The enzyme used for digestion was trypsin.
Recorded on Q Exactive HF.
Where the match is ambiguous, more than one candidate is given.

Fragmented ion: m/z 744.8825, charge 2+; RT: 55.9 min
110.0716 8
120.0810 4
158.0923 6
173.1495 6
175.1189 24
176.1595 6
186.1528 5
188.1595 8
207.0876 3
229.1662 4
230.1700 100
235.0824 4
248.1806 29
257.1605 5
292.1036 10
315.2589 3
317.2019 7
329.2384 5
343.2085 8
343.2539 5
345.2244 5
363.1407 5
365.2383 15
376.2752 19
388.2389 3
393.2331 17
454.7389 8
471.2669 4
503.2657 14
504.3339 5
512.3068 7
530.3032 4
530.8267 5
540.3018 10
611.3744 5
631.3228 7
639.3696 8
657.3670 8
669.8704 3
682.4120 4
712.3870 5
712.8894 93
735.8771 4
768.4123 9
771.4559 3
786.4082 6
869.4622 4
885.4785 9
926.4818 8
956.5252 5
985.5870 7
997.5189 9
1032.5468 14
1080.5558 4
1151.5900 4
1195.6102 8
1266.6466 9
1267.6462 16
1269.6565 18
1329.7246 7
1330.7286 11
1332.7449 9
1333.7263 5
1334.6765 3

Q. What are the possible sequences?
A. [+229.1629]-YFVETGAM[+15.9949]AVR
ID confidence: 99%

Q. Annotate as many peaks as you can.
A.
F immonium	120.0810
y1-NH3	158.0923
y1	175.1189
tag ion	230.1700
y2-NH3	257.1605
y3	345.2244
a1	365.2383
b1	393.2331
a2	512.3068
b2	540.3018
a3	611.3744
b3	639.3696
y7-CH4SO	657.3670
precursor-CH4SO++	712.8894
precursor-H2O++	735.8771
b4	768.4123
y8-CH4SO	786.4082
b5	869.4622
y9-CH4SO	885.4785
b6	926.4818
b7	997.5189
y10-CH4SO	1032.5468
b8-CH4SO	1080.5558
b9-CH4SO	1151.5900

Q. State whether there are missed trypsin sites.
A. No missed cleavages.